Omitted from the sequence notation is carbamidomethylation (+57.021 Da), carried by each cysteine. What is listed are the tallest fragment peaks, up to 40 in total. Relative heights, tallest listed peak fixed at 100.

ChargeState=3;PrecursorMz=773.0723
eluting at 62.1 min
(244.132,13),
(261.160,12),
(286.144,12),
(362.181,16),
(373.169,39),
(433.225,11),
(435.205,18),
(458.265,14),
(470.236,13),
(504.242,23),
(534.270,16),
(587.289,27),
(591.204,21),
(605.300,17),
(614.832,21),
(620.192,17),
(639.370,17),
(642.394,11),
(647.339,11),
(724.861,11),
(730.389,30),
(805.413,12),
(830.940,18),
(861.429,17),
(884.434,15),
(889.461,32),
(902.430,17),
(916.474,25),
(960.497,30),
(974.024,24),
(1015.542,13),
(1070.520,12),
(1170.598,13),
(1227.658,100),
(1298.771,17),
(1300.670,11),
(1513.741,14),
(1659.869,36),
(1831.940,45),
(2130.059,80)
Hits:
1. SVGQ(deam)ITAFDVAPAVVMFLGEHK: 0.85
Intensity explained: 43%
Bond coverage: 10 of 21
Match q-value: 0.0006
Protein match: Outer membrane protein beta-barrel domain-containing protein (Fjoh_1311, A5FKD0)
Organism: Flavobacterium johnsoniae
Residues whose order the peaks leave open: S1-G3, T6-A7, D9-A11, P12-V14, F17-L18, G19-K22
Interpreted peaks:
  470.236 y4
  730.389 y6
  861.429 y7
  960.497 y8
  1227.658 y11
  1659.869 y15
  1831.940 y17
  916.474 y17++
  244.132 b3
  373.169 b4
  805.413 b8
  902.430 b9-H2O
  261.160 internal-FL

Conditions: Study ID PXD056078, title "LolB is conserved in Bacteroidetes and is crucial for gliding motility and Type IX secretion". In terms of species, the sample is from Flavobacterium johnsoniae. Digest: trypsin. Data acquired on timsTOF Pro.